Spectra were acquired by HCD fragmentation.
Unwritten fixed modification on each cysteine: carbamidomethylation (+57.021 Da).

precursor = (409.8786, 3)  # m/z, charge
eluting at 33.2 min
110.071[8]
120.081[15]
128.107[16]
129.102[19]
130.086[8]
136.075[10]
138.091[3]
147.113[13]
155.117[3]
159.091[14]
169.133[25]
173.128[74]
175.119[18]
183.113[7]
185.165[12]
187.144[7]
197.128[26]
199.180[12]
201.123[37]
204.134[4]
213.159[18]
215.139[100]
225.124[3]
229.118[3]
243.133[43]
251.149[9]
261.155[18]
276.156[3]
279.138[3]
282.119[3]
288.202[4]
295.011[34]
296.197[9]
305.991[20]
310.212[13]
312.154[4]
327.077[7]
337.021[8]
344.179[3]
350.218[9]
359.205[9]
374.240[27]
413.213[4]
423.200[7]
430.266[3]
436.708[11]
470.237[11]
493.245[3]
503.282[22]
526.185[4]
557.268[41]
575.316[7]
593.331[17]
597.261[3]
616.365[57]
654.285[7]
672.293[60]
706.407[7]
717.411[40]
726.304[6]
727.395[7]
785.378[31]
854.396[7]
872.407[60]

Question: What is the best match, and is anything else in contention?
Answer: LEISLDSGHEK (99%)

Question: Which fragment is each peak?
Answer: 110.071 is immonium H, 129.102 is y1-H2O+, 130.086 is y1-NH3+, 147.113 is y1+, 215.139 is a2+, 225.124 is b2-H2O+, 243.133 is b2+, 276.156 is y2+, 279.138 is y5++, 282.119 is int(SGH), 413.213 is y3+, 436.708 is y8++, 470.237 is y4+, 493.245 is y9++, 557.268 is y5+, 654.285 is y6-H2O+, 672.293 is y6+, 785.378 is y7+, 854.396 is y8-H2O+, 872.407 is y8+

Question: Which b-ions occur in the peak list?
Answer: b2.

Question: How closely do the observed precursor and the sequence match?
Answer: That is an error of -0.3 ppm, since the calculated m/z is 409.8787.

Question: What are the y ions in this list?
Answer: y1, y2, y3, y4, y5, y6, y7, y8 and y9.

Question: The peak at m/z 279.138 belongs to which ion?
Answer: m/z 279.138 is y5++: the last 5 residues (SGHEK), charge 2+.